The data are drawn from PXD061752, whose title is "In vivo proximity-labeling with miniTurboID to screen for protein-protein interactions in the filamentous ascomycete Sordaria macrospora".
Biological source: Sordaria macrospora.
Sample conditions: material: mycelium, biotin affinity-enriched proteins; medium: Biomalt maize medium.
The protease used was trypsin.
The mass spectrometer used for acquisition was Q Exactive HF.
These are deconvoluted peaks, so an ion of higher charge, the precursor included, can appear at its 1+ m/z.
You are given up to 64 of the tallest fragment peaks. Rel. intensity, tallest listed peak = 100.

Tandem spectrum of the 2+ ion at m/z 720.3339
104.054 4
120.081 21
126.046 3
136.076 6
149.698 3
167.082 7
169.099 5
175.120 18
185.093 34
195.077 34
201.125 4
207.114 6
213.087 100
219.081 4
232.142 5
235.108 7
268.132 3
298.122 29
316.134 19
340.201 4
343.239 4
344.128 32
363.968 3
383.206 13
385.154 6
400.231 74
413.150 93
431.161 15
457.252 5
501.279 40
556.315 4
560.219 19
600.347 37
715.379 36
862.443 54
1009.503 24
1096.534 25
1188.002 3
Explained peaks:
175.120  y1 +R
232.142  y2 +G
400.231  y4 +PA
501.279  y5 +T
600.347  y6 +V
715.379  y7 +D
862.443  y8 +F
1009.503  y9 +F
1096.534  y10 +S
213.087  b2 +(fo)-SP
344.128  b3 +M
431.161  b4 +S
383.206  y4-NH3
195.077  b2-H2O
413.150  b4-H2O
560.219  b5-H2O
185.093  a2
316.134  a3
169.099  internal PA
201.125  internal VT
207.114  internal SF-CO
219.081  internal MS
235.108  internal SF
104.054  imm(M)
120.081  imm(F)
Interpretation: (fo)-SPMSFFDVTPAGR (good, 90%)
Mods: formylation on the N-terminus
Matched intensity: 90%
Backbone bonds with an ion: 10 of 12
Protein: Metal resistance protein YCF1 (SMACR_01966, A0A8S8ZFP1)
Protein's organism: Sordaria macrospora
Precursor neutral mass: 1438.653 Da
Order not shown by the fragments: S1-P2, P10-A11